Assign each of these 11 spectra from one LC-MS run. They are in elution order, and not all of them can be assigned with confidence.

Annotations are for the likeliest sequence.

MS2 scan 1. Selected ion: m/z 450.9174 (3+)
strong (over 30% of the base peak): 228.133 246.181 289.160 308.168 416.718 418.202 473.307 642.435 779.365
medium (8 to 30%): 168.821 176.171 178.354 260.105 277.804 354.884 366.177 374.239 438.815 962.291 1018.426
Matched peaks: 246.18 is y2 | 308.17 is b3 | 366.18 is HID internal | 374.24 is y3 | 473.31 is y4 | 779.37 is b8
Interpretation: LGHIDADGVVQVK
Match confidence: 0.90
Explained intensity: 43%

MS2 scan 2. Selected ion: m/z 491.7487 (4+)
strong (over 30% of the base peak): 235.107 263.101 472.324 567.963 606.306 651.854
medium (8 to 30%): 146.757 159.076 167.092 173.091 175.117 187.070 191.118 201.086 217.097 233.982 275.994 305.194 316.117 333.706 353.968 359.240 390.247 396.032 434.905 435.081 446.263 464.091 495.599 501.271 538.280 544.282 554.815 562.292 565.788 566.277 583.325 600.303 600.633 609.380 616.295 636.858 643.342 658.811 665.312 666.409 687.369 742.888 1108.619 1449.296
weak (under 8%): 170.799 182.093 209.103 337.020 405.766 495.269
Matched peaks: 159.08 is DA-CO internal | 173.09 is AE-CO internal | 175.12 is y1 | 187.07 is DA internal | 201.09 is AE internal | 209.10 is AH internal | 235.11 is a2 | 263.10 is b2 | 333.71 is y5++ | 359.24 is y3 | 390.25 is y6++ | 434.91 is y12+++ | 472.32 is y4 | 501.27 is y14+++ | 544.28 is y15+++ | 554.82 is y10++ | 567.96 is y16+++ | 583.33 is y11++ | 606.31 is y17+++ | 643.34 is y12-NH3++ | 651.85 is y12++ | 666.41 is y5 | 687.37 is y13++ | 742.89 is y14-NH3++ | 1108.62 is y10
Interpretation: FDAEQAHGANSGIH[+57.0215]IALR
Match confidence: 0.45
Also possible: FDAEQAH[+57.0215]GANSGIHIALR, probability 0.25; something else, probability 0.30

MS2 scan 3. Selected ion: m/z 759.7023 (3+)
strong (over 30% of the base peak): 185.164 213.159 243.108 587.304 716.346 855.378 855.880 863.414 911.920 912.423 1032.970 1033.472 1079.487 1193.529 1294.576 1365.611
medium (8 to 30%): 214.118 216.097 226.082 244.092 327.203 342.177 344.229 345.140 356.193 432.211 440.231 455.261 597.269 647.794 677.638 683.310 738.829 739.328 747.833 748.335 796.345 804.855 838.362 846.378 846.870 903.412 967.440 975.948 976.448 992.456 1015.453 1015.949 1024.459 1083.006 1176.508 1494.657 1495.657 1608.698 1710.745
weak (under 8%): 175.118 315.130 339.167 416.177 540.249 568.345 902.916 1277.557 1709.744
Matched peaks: 175.12 is y1 | 185.16 is a2 | 213.16 is b2 | 214.12 is VN internal | 216.10 is TN internal | 226.08 is NE-H2O internal | 243.11 is NQ internal | 244.09 is NE internal | 315.13 is NEA internal | 327.20 is b3 | 342.18 is VNQ internal | 345.14 is TNE internal | 356.19 is NQL internal | 416.18 is TNEA internal | 432.21 is y6++ | 440.23 is y3 | 455.26 is b4 | 540.25 is y8++ | 568.35 is b5 | 587.30 is y4 | 597.27 is y9++ | 647.79 is y10++ | 683.31 is y11++ | 716.35 is y5 | 738.83 is y12-H2O++ | 739.33 is y12-H2O++ isotope | 747.83 is y12++ | 748.34 is y12++ isotope | 796.35 is y13-NH3++ | 804.86 is y13++ | 846.87 is y14-NH3++ | 855.38 is y14++ | 855.88 is y14++ isotope | 863.41 is y6 | 902.92 is y15-H2O++ | 903.41 is y15-NH3++ | 911.92 is y15++ | 912.42 is y15++ isotope | 967.44 is y16-NH3++ | 975.95 is y16++ | 976.45 is y16++ isotope | 992.46 is y7 | 1024.46 is y17-NH3++ | 1032.97 is y17++ | 1033.47 is y17++ isotope | 1079.49 is y8 | 1176.51 is y9-NH3 | 1193.53 is y9 | 1277.56 is y10-NH3 | 1294.58 is y10 | 1365.61 is y11 | 1494.66 is y12 | 1495.66 is y12 isotope | 1608.70 is y13 | 1709.74 is y14 | 1710.75 is y14 isotope
Interpretation: IVNQLTNEATNSEFEFH[+57.0215]AR
Match confidence: 0.75
Also possible: something else, probability 0.25

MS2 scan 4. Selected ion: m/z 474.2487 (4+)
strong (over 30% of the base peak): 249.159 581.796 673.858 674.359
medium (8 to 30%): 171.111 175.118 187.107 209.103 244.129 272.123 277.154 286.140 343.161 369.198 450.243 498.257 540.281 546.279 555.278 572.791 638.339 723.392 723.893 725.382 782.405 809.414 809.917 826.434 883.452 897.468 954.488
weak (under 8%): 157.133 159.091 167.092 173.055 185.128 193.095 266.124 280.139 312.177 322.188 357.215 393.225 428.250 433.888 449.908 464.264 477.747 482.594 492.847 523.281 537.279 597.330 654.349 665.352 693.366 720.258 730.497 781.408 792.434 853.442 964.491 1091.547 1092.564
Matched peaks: 157.13 is AI-CO internal | 159.09 is imm W | 171.11 is LG internal | 173.06 is GD internal | 175.12 is y1 | 185.13 is AI internal | 209.10 is AH internal | 249.16 is a2 | 272.12 is GDV internal | 277.15 is b2 | 280.14 is AHA internal | 286.14 is LGD internal | 322.19 is IAH internal | 343.16 is GDVA internal | 369.20 is y2 | 393.23 is AIAH internal | 477.75 is y8++ | 482.59 is y13+++ | 546.28 is y9++ | 555.28 is y3 | 572.79 is y10-H2O++ | 581.80 is y10++ | 638.34 is y11++ | 654.35 is y4 | 673.86 is y12++ | 674.36 is y12++ isotope | 723.39 is y13++ | 723.89 is y13++ isotope | 725.38 is y5 | 782.41 is y6 | 809.41 is y15++ | 809.92 is y15++ isotope | 883.45 is y7 | 954.49 is y8 | 1091.55 is y9
Interpretation: YLGDVAIAHATGAVWH[+57.0215]R
Match confidence: 0.70
Also possible: something else, probability 0.30

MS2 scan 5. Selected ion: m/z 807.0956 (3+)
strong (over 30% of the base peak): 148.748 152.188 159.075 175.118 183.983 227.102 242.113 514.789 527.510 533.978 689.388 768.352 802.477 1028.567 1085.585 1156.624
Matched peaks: 159.08 is b2 | 175.12 is y1 | 227.10 is PE internal | 242.11 is b3-H2O | 514.79 is y9++ | 689.39 is y6 | 802.48 is y7 | 1028.57 is y9 | 1085.59 is y10 | 1156.62 is y11
Interpretation: ASTTGISSVTTGTVAGPEITQSVVR
Match confidence: 0.90
Explained intensity: 73%

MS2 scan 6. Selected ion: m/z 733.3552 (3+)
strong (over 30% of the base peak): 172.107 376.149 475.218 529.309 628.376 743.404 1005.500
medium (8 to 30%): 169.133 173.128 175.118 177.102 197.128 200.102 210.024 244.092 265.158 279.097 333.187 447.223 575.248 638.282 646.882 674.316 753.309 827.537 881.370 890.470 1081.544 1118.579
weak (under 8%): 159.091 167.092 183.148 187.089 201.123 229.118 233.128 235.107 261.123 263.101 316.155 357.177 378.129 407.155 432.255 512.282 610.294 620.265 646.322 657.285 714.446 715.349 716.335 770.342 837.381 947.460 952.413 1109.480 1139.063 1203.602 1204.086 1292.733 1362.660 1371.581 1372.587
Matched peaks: 169.13 is VP-CO internal | 172.11 is a2 | 175.12 is y1 | 197.13 is VP internal | 200.10 is b2 | 201.12 is LD-CO internal | 229.12 is LD internal | 233.13 is PY-CO internal | 235.11 is DF-CO internal | 244.09 is DQ internal | 261.12 is PY internal | 263.10 is DF internal | 265.16 is y5++ | 279.10 is YD internal | 333.19 is y3 | 357.18 is DQL internal | 376.15 is PYD internal | 378.13 is DFD internal | 407.16 is YDQ internal | 432.26 is y4 | 475.22 is PYDV internal | 512.28 is y5-NH3 | 529.31 is y5 | 575.25 is b5 | 628.38 is y6 | 638.28 is PYDVY internal | 646.32 is a6 | 674.32 is b6 | 743.40 is y7 | 753.31 is PYDVYD internal | 837.38 is b7 | 890.47 is y8 | 952.41 is b8 | 1005.50 is y9 | 1118.58 is y10
Interpretation: [+57.0215]-AAPYDVYDQLDFDVPVGTR
Match confidence: 0.65
Also possible: something else, probability 0.35

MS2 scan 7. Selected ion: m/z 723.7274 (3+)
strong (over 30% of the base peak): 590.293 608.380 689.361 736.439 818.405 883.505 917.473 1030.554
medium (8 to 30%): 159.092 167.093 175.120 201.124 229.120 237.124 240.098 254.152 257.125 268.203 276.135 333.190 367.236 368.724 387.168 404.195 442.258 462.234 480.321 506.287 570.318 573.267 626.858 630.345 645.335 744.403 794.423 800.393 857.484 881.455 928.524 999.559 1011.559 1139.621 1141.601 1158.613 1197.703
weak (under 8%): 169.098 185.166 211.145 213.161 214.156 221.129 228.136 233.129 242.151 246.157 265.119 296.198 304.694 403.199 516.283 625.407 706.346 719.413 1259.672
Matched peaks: 175.12 is y1 | 185.17 is LV-CO internal | 201.12 is VE-CO internal | 211.15 is PL internal | 213.16 is LV internal | 214.16 is LQ-CO internal | 228.14 is VQ internal | 229.12 is VE internal | 242.15 is LQ internal | 246.16 is y2 | 254.15 is b2 | 257.13 is QQ internal | 276.14 is QF internal | 333.19 is y3 | 367.24 is b3 | 404.20 is QQF internal | 462.23 is y4 | 480.32 is b4 | 573.27 is y5-NH3 | 590.29 is y5 | 608.38 is b5 | 689.36 is y6 | 719.41 is b6-NH3 | 736.44 is b6 | 800.39 is y7-H2O | 818.41 is y7 | 883.51 is b7 | 917.47 is y8 | 1011.56 is b8 | 1030.55 is y9 | 1139.62 is b9 | 1158.61 is y10
Interpretation: [+57.0215]-VPLLQQFQQLVEVQESAR
Match confidence: 0.65
Also possible: something else, probability 0.35

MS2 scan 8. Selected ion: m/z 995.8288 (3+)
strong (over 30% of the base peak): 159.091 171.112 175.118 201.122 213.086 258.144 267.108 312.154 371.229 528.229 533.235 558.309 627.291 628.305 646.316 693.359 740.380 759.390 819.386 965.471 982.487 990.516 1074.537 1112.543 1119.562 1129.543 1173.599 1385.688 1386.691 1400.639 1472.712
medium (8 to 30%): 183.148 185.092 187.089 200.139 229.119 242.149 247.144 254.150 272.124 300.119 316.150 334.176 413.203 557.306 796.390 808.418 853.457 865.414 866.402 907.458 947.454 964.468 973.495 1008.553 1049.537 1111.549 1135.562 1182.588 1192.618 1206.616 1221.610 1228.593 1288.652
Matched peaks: 171.11 is b2 | 272.12 is VGD internal | 300.12 is SPD internal | 312.15 is PDV internal | 316.15 is DLS internal | 334.18 is SVF internal | 413.20 is PDLS internal | 528.23 is PDVTD internal | 533.24 is y4 | 627.29 is PDVTDV internal | 628.31 is y5-H2O | 646.32 is y5 | 693.36 is y12++ | 759.39 is y6 | 796.39 is b8 | 865.41 is b9-H2O | 866.40 is b9-NH3 | 964.47 is b10-H2O | 965.47 is b10-NH3 | 973.50 is y8 | 982.49 is b10 | 1074.54 is y9 | 1111.55 is b11-H2O | 1112.54 is b11-NH3 | 1129.54 is b11 | 1173.60 is y10 | 1288.65 is y11 | 1385.69 is y12 | 1386.69 is y12 isotope | 1472.71 is y13
Interpretation: AVENGPDLSVFVGDLSPDVTDVLLHETF
Match confidence: 0.90
Explained intensity: 50%

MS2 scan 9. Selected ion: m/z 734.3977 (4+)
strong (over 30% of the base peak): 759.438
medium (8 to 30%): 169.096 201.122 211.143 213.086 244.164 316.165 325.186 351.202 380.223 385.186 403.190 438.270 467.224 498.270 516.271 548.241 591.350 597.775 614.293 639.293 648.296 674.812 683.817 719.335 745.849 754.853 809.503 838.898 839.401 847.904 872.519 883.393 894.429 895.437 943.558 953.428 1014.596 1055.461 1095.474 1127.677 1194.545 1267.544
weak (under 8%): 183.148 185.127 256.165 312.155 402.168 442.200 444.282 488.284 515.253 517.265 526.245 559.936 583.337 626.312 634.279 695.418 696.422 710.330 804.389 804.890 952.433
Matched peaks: 169.10 is PA internal | 183.15 is LP-CO internal | 185.13 is LA internal | 201.12 is VT internal | 211.14 is LP internal | 213.09 is PD internal | 244.16 is y2 | 256.17 is LAA internal | 312.16 is b3-H2O | 316.17 is PAF internal | 380.22 is y7++ | 442.20 is b7++ | 444.28 is y4 | 467.22 is b4 | 548.24 is b9++ | 591.35 is y5 | 597.78 is b10++ | 614.29 is b5 | 639.29 is b11-H2O++ | 648.30 is b11++ | 674.81 is b12-H2O++ | 683.82 is b12++ | 710.33 is b13-H2O++ | 719.34 is b13++ | 745.85 is b14-H2O++ | 754.85 is b14++ | 759.44 is y7 | 804.39 is b15++ | 804.89 is b15++ isotope | 838.90 is b16-H2O++ | 839.40 is b16-H2O++ isotope | 847.90 is b16++ | 872.52 is y8 | 883.39 is b7 | 895.44 is b17-H2O++ | 943.56 is y9 | 1014.60 is y10 | 1095.47 is b9 | 1127.68 is y11 | 1194.55 is b10
Interpretation: TDLHFPD[+57.0215]PDVTAAAVSILAALPAFSLPK
Match confidence: 0.70
Also possible: something else, probability 0.30

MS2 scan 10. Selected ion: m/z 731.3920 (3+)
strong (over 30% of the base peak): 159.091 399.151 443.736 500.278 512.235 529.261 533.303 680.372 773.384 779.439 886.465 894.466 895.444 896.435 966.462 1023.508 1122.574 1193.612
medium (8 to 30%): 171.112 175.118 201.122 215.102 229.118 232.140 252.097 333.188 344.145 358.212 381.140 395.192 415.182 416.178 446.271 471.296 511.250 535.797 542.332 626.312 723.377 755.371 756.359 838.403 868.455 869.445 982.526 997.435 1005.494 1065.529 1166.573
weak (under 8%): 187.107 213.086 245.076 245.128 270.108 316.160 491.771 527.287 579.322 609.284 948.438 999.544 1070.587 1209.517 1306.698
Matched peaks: 171.11 is AV internal | 175.12 is y1 | 187.11 is DV-CO internal | 201.12 is SI internal | 213.09 is b2-NH3 | 215.10 is DV internal | 229.12 is VE internal | 232.14 is y2 | 245.08 is ED internal | 245.13 is PF internal | 316.16 is y3-NH3 | 333.19 is y3 | 344.15 is VED internal | 358.21 is LPF internal | 399.15 is b3-NH3 | 415.18 is AVED internal | 416.18 is b3 | 446.27 is y4 | 471.30 is LPFL internal | 511.25 is b4-H2O | 512.24 is b4-NH3 | 529.26 is b4 | 533.30 is y5 | 542.33 is PFLLA internal | 609.28 is b5-NH3 | 626.31 is b5 | 680.37 is y6 | 755.37 is b6-H2O | 756.36 is b6-NH3 | 773.38 is b6 | 779.44 is y7 | 868.46 is b7-H2O | 869.45 is b7-NH3 | 886.47 is b7 | 894.47 is y8 | 982.53 is b8-NH3 | 999.54 is b8 | 1005.49 is y9-H2O | 1023.51 is y9 | 1070.59 is b9 | 1122.57 is y10 | 1193.61 is y11 | 1306.70 is y12
Interpretation: QTE[+57.0215]LPFLLAVEDVFSITGR
Match confidence: 0.60
Also possible: something else, probability 0.40

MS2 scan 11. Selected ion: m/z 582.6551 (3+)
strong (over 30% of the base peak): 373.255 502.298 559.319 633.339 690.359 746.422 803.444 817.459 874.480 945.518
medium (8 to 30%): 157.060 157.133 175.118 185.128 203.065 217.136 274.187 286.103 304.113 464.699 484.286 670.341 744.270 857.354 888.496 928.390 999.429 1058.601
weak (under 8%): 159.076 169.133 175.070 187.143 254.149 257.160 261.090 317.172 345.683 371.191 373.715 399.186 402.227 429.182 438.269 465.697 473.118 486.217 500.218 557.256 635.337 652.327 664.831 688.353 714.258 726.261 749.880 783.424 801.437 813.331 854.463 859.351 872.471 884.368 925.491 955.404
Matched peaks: 157.13 is IA-CO internal | 159.08 is AS internal | 175.07 is a2 | 175.12 is y1 | 185.13 is IA internal | 203.07 is b2 | 257.16 is y2-NH3 | 274.19 is y2 | 286.10 is b3-H2O | 304.11 is b3 | 345.68 is y5++ | 373.26 is y3 | 399.19 is b4-H2O | 402.23 is y6++ | 484.29 is y4-H2O | 502.30 is y4 | 557.26 is b6-H2O | 670.34 is b7-H2O | 688.35 is b7 | 690.36 is y5 | 783.42 is b8-H2O | 801.44 is b8 | 803.44 is y6 | 854.46 is b9-H2O | 872.47 is b9 | 874.48 is y7 | 925.49 is b10-H2O | 945.52 is y8 | 1058.60 is y9
Interpretation: SDTIASLLAALM[+57.0215]EVVR
Match confidence: 0.55
Also possible: SDTIASLLAALME[+57.0215]VVR, probability 0.15; something else, probability 0.30

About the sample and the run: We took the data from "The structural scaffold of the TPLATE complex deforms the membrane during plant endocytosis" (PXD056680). The sample analysed here came from Arabidopsis thaliana. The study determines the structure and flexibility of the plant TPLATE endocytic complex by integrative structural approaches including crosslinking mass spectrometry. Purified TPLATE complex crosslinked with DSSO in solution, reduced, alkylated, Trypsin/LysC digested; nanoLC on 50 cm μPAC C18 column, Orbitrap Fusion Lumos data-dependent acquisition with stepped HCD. The digest was prepared with trypsin.